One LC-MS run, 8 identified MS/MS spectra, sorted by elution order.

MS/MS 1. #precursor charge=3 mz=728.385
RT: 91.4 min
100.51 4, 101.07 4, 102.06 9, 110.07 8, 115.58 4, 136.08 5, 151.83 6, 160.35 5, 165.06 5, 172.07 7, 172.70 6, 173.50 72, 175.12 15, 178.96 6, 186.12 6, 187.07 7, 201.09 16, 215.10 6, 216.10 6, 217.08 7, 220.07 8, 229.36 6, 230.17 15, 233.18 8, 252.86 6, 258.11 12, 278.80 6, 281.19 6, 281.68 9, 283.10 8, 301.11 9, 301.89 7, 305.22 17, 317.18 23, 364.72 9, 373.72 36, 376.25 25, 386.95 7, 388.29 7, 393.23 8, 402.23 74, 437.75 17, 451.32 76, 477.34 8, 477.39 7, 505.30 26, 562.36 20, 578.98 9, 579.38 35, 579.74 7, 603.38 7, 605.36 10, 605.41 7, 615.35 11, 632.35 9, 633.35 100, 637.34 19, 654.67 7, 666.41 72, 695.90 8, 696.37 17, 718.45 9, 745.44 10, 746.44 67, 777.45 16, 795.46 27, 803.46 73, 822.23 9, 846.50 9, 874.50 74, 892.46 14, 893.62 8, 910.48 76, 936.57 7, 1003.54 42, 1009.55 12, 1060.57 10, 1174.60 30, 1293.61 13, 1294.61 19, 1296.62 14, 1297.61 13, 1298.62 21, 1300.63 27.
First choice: [+304.2071]-AEQLGAEGNVDESQK[+304.2071] (firm, 99%)
Modifications: a TMTpro tag on the N-terminus and a TMTpro tag on K15
Bonds covered: 14 of 14
Measured neutral mass: 2182.133 Da
Peak labels: Imm-Q = 101.07; Imm-E = 102.06; internal-GN = 172.07; internal-EG = 187.07; internal-AE = 201.09; internal-VD = 215.10; internal-SQ = 216.10; internal-ES = 217.08; internal-EQ = 258.11; y2-17^2 = 281.68; internal-EGN-18 = 283.10; internal-EGN = 301.11; tag ion = 305.22; b1 = 376.25; y1 = 451.32; b2 = 505.30; y2-17 = 562.36; y2 = 579.38; a3 = 605.36; b3-18 = 615.35; b3 = 633.35; y3 = 666.41; a4 = 718.45; b4 = 746.44; y4-18 = 777.45; y4 = 795.46; b5 = 803.46; a6 = 846.50; b6 = 874.50; y5-18 = 892.46; y5 = 910.48; b7 = 1003.54; y6 = 1009.55; b8 = 1060.57; b9 = 1174.60

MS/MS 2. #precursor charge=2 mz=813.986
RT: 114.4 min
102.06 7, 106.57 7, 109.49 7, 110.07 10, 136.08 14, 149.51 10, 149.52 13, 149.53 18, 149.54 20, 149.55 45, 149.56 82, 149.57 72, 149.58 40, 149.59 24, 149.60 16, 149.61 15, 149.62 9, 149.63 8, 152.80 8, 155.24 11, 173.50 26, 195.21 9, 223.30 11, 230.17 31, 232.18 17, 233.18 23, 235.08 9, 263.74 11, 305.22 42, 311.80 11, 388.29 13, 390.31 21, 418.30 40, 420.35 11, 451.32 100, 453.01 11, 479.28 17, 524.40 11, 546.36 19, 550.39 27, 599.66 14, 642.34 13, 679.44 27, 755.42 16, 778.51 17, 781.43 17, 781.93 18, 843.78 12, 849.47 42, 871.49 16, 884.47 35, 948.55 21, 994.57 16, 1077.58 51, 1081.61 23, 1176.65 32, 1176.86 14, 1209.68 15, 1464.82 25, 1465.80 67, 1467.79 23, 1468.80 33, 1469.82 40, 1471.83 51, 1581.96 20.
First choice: [+304.2071]-LQSSEVEVK[+304.2071] (firm, 99%)
Modifications: a TMTpro tag on the N-terminus and a TMTpro tag on K9
Bonds covered: 7 of 8
Measured neutral mass: 1625.957 Da
Peak labels: Imm-E = 102.06; tag ion = 305.22; a1 = 390.31; b1 = 418.30; y1 = 451.32; b2 = 546.36; y2 = 550.39; y3 = 679.44; y4 = 778.51; b5 = 849.47; b6 = 948.55; y6 = 994.57; b7 = 1077.58; y7 = 1081.61; b8 = 1176.65; y8 = 1209.68

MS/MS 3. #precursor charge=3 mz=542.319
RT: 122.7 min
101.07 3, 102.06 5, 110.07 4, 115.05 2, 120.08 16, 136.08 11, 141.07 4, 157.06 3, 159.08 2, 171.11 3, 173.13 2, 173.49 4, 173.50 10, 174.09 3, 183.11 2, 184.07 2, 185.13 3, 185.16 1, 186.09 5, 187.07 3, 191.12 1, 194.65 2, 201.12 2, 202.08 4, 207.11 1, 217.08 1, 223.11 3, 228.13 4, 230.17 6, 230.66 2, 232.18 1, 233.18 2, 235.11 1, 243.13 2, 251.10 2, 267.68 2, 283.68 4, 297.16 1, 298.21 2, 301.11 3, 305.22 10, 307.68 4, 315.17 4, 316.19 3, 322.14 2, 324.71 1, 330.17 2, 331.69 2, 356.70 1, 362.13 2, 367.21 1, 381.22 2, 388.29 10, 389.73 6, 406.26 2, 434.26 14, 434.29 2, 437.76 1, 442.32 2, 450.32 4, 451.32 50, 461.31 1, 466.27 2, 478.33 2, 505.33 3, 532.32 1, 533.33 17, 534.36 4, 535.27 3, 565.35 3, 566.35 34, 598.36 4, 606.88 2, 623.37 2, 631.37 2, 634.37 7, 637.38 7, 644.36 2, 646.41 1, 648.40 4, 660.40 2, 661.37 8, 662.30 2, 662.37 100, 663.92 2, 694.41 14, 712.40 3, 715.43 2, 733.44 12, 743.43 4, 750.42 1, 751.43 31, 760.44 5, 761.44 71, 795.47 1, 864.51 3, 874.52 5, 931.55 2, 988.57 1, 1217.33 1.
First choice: [+304.2071]-EVEVIGGADK[+304.2071] (firm, 99%)
Modifications: a TMTpro tag on the N-terminus and a TMTpro tag on K10
Bonds covered: 9 of 9
Measured neutral mass: 1623.935 Da
Peak labels: Imm-E = 102.06; internal-GG = 115.05; internal-AD-28 = 159.08; internal-IG = 171.11; internal-GGA = 186.09; internal-AD = 187.07; internal-IGG = 228.13; y2^2 = 283.68; internal-GGAD = 301.11; tag ion = 305.22; y5-18^2 = 367.21; a1 = 406.26; b1 = 434.26; y1-17 = 434.29; y1 = 451.32; a2 = 505.33; b2 = 533.33; y2 = 566.35; a3 = 634.37; y3 = 637.38; b3-18 = 644.36; b3 = 662.37; y4 = 694.41; a4 = 733.44; b4-18 = 743.43; y5 = 751.43; b4 = 761.44; y6 = 864.51; b5 = 874.52; b6 = 931.55; b7 = 988.57

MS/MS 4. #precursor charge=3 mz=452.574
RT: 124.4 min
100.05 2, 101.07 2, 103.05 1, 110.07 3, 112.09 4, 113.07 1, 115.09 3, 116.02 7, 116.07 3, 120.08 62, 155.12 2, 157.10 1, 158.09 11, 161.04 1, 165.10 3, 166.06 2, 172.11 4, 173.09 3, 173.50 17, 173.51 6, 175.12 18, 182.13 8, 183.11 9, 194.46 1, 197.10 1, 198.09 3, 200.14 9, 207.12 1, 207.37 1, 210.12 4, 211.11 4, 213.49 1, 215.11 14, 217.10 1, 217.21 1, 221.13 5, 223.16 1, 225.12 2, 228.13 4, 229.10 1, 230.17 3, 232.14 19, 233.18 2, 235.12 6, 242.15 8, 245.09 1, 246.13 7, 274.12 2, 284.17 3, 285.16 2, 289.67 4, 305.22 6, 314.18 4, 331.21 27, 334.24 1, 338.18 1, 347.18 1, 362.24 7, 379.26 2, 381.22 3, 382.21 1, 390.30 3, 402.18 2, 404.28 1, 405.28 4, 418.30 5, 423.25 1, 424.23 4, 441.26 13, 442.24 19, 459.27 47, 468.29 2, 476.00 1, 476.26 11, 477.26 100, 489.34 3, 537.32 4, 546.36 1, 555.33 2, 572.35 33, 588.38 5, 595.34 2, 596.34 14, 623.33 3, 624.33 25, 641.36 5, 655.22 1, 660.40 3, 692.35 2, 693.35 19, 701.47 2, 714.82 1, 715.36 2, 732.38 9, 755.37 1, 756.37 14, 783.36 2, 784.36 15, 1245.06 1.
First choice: [+304.2071]-GDFC[+57.0215]IQVGR (firm, 99%)
Modifications: a TMTpro tag on the N-terminus and carbamidomethylation on C4
Bonds covered: 8 of 8
Measured neutral mass: 1354.700 Da
Peak labels: Imm-Q = 101.07; Imm-R-17 = 112.09; Imm-F = 120.08; internal-VG = 157.10; y1-17 = 158.09; y1 = 175.12; internal-QV-28 = 200.14; y2-17 = 215.11; internal-QV = 228.13; y2 = 232.14; internal-IQ = 242.15; internal-C[+57.0215]I-28 = 246.13; internal-C[+57.0215]I = 274.12; internal-QVG = 285.16; tag ion = 305.22; y3-17 = 314.18; y3 = 331.21; a1 = 334.24; b1 = 362.24; internal-C[+57.0215]IQ = 402.18; y4-18 = 441.26; y4-17 = 442.24; y4 = 459.27; b2 = 477.26; y5-17 = 555.33; y5 = 572.35; a3 = 596.34; b3 = 624.33; y6-17 = 715.36; y6 = 732.38; a4 = 756.37; b4 = 784.36

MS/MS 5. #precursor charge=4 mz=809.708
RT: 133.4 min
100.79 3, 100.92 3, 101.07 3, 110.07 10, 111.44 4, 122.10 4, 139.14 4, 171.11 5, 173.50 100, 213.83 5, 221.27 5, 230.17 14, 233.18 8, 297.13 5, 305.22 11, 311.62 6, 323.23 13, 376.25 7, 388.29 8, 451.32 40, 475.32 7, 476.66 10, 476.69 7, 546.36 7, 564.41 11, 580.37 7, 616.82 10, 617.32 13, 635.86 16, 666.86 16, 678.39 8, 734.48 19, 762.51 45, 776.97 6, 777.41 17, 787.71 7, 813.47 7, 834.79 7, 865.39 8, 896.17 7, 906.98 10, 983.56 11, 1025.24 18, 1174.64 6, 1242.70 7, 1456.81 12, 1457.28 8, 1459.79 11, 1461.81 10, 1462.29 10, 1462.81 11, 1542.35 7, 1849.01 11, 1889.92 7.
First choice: [+304.2071]-EMLC[+57.0215]K[+304.2071]PGVSSDGAEK[+304.2071]PSVK[+304.2071] (good, 90%)
Modifications: a TMTpro tag on the N-terminus, carbamidomethylation on C4, a TMTpro tag on K5, a TMTpro tag on K15 and a TMTpro tag on K19
Bonds covered: 6 of 18
Measured neutral mass: 3234.803 Da
Peak labels: tag ion = 305.22; y1 = 451.32; b5^2 = 635.86; b3 = 678.39; y4 = 734.48; y10^2 = 813.47; b15^3 = 834.79; b11^2 = 906.98; y14^2 = 983.56

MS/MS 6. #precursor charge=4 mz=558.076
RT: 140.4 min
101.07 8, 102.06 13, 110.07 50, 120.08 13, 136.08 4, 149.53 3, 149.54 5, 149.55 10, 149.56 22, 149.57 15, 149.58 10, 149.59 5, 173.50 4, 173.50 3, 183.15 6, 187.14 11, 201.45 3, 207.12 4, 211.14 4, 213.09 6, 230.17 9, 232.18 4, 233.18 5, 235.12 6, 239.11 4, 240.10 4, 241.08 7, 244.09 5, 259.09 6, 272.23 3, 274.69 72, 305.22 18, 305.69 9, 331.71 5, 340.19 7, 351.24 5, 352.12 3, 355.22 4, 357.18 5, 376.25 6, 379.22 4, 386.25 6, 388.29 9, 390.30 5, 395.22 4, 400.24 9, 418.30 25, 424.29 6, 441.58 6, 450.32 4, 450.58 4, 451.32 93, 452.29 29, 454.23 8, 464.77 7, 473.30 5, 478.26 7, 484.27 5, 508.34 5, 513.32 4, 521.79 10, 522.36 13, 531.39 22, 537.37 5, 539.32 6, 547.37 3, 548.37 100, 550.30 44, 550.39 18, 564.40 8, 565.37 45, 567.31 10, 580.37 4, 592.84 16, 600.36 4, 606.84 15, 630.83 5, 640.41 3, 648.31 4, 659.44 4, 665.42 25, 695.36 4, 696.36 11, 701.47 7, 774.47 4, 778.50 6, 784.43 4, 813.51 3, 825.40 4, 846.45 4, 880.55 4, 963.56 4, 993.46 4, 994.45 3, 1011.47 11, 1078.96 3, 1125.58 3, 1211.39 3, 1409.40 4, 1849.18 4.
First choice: [+304.2071]-LIQDQQEQIQHLK[+304.2071] (good, 90%) / [+304.2071]-FIPHENGIHTIDVK[+304.2071] isolated at M+1 (speculative, 5%)
Modifications: a TMTpro tag on the N-terminus and a TMTpro tag on K13
Bonds covered: 8 of 12
Measured neutral mass: 2228.275 Da
Peak labels, assuming the first: Imm-Q = 101.07; Imm-E = 102.06; Imm-H = 110.07; tag ion = 305.22; y3^2 = 351.24; internal-IQD = 357.18; a1 = 390.30; b1 = 418.30; y1 = 451.32; b2 = 531.39; y2 = 564.40; y7^2 = 600.36; b3 = 659.44; y3 = 701.47; b4 = 774.47

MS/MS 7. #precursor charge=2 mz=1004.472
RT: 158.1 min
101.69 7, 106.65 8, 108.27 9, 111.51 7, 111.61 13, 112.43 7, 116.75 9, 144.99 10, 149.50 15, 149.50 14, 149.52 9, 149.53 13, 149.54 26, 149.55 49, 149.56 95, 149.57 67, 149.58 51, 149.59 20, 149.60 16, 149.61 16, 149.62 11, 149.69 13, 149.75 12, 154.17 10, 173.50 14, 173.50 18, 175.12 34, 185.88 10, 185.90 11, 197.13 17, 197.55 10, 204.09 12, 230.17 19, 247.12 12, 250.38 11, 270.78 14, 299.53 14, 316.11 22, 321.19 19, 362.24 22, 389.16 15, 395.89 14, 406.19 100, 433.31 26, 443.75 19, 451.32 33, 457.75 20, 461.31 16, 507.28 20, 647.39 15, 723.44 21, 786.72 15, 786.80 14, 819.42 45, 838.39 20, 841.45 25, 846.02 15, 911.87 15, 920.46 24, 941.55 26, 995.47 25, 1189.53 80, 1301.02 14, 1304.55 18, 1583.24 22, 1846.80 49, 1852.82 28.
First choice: [+304.2071]-GVNEDTYSGFLDC[+57.0215]AR (firm, 99%)
Modifications: a TMTpro tag on the N-terminus and carbamidomethylation on C13
Bonds covered: 8 of 14
Measured neutral mass: 2006.929 Da
Peak labels: y1 = 175.12; b1 = 362.24; y3-17 = 389.16; y3 = 406.19; a2 = 433.31; b2 = 461.31; b5 = 819.42; y7 = 838.39; b6 = 920.46; precursor-18^2 = 995.47; y10 = 1189.53; y11 = 1304.55

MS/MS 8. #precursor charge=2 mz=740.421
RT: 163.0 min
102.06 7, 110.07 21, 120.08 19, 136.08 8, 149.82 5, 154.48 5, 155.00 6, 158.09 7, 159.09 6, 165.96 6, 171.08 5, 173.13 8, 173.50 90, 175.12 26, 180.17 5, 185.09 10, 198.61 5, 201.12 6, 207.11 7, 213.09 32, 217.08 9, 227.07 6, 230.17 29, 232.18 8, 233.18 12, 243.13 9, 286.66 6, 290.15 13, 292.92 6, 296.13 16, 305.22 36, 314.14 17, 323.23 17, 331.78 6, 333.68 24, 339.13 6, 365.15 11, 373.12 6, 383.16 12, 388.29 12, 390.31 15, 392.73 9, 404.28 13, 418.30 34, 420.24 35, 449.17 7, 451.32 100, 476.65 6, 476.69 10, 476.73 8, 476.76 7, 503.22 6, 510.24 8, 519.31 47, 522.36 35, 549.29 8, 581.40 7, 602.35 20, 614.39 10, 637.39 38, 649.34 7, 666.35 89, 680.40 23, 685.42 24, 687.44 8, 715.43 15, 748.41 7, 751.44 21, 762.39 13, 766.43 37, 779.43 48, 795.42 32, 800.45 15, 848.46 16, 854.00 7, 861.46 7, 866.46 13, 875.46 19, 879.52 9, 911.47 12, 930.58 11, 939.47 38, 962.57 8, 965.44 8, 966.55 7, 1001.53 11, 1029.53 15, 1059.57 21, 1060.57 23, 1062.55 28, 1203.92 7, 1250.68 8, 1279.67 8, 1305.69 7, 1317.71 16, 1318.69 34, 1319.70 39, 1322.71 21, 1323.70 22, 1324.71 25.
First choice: [+304.2071]-IFDDAYK[+304.2071] (firm, 98%)
Modifications: a TMTpro tag on the N-terminus and a TMTpro tag on K7
Bonds covered: 5 of 6
Measured neutral mass: 1478.827 Da
Peak labels: Imm-F = 120.08; Imm-Y = 136.08; tag ion = 305.22; a1 = 390.31; b1 = 418.30; y1 = 451.32; y2 = 614.39; b3 = 680.40; y3 = 685.42; b4 = 795.42; y4 = 800.45; b5 = 866.46; a6 = 1001.53; b6 = 1029.53; y6 = 1062.55
Likely co-fragmented peptide: [+304.2071]-DVM[+15.9949]IC[+57.0215]PDTSLEDAK[+304.2071], charge 3, m/z 740.05; its peaks: b2 = 519.31; y2 = 522.36; y3 = 637.39; b3 = 666.35; y4 = 766.43; b4 = 779.43; y5 = 879.52; b5 = 939.47; y6 = 966.55; y9 = 1279.67

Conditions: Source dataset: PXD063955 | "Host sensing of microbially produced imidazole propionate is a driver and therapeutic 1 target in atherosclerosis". The sample comes from Mus musculus. Proteins were proteolysed with trypsin. Precursors were fragmented using HCD; instrument: Orbitrap Fusion.